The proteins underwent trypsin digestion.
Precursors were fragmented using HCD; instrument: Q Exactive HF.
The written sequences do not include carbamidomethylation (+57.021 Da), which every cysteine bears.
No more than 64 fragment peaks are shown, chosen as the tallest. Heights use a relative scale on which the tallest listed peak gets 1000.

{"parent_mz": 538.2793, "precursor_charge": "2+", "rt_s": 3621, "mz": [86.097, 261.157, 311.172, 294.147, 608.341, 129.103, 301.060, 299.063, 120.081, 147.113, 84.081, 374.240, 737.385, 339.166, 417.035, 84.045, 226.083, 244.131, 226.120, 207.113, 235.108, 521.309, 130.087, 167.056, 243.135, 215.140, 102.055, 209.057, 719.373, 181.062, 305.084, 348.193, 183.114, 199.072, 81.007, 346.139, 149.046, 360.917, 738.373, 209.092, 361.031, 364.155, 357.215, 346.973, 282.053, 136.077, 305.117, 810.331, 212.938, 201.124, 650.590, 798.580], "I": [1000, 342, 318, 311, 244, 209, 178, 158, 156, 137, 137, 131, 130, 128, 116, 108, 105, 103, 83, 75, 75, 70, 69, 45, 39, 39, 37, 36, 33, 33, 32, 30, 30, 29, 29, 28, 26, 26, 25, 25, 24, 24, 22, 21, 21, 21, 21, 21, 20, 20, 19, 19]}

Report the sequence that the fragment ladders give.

The uncharged mass of the precursor at m/z 538.2793 (2+) is 1074.544 Da.

y-ion ladder, read starting at the C-terminus, from H2O plus a proton (19.018):
y1 147.113: +128.095 = K
y2 261.157: +114.044 = N
y3 374.240: +113.083 = L/I
y4 521.309: +147.069 = F
y5 608.341: +87.032 = S
y6 737.385: +129.044 = E
Last y ion to MH+: 338.17 = a gap of unknown composition

Reading the b ions from the N-terminus, with a proton (1.007) as the start:
b? 226.083: +225.076 = a gap of unknown composition
b? 339.166: +113.083 = L/I

What the steps support is <gap 225.076>LESFLNK; they leave the rest open. L stands for leucine or isoleucine, which have the same mass.

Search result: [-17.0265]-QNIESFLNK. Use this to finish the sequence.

Gap 225.076 -> [-17.0265]-QN (225.075)
Whole peptide: calculated 1074.535 Da, measured 1074.544.

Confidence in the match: 90%
Assignments: a1 (84.045), immonium K-17 (84.081), immonium L/I (86.097), immonium E (102.055), immonium F (120.081), y1-18 (129.103), y1-17 (130.087), y1 (147.113), int. SF-28 (207.113), b2-17 (209.057), int. IE-28 (215.140), b2 (226.083), int. SF (235.108), int. IE (243.135), y2-17 (244.131), y2 (261.157), a3 (311.172), b3 (339.166), int. SFL (348.193), y3-17 (357.215), y3 (374.240), y4 (521.309), y5 (608.341), y6-18 (719.373), y6 (737.385)